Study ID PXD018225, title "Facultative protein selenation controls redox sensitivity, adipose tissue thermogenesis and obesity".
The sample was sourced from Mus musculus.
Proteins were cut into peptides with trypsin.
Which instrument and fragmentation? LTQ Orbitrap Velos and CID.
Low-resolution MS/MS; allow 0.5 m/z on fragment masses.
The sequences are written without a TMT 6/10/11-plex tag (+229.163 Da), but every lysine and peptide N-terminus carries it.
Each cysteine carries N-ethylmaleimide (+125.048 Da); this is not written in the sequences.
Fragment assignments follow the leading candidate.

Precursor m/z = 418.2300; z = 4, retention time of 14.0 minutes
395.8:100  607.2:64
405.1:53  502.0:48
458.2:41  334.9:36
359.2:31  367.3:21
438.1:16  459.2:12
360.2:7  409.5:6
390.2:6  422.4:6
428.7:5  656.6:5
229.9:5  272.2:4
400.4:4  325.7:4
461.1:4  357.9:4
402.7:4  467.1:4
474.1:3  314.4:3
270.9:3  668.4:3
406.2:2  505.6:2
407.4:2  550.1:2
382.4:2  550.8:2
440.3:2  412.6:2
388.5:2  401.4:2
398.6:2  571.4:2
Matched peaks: 272.2 [y(2)]; 334.9 [y(6) 2+]; 359.2 [y(3)]; 360.2 [y(3) iso1]; 367.3 [b(7) 3+]; 405.1 [b(8) 3+]; 438.1 [b(9) 3+]; 458.2 [y(4)]; 459.2 [y(4) iso1]; 502.0 [b(6) 2+]; 607.2 [b(8) 2+]; 668.4 [y(6)]
Peptide: RGHHGCPLVSPR (confident, 99%)
PTMs: only the fixed ones | Precursor mass error: +4.5 ppm | Cleavages seen: 5 of 11 | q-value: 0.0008 | Protein match: Protein ABHD15 (Abhd15, Q5F2F2) | Protein's organism: Mus musculus | Measured neutral mass: 1668.891 Da